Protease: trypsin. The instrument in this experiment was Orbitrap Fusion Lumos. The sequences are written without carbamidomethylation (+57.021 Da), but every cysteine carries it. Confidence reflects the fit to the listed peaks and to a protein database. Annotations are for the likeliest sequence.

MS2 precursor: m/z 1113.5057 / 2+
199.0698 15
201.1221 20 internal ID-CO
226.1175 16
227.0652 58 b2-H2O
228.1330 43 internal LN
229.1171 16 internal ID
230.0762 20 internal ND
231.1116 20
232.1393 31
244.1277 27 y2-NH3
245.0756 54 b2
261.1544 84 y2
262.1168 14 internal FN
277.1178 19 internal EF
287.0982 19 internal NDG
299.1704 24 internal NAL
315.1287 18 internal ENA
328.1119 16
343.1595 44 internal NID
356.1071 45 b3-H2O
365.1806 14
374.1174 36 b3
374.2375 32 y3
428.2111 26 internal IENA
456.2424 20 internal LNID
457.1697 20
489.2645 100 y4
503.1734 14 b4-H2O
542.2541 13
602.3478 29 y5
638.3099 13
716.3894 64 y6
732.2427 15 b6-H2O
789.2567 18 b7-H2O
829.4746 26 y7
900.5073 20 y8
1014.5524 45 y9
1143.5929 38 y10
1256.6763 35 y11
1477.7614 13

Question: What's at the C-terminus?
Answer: Lysine, written K.

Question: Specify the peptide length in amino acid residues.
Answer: Number of residues: 19.

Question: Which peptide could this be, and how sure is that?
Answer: EDEFNDGYIENALNIDINK, probability 99%

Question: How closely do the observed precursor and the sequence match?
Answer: The theoretical value, m/z 1113.5135, yields a relative error of -7.0 ppm.

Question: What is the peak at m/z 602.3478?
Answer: m/z 602.3478 is due to y5, that is, the last 5 residues (IDINK), charge 1+.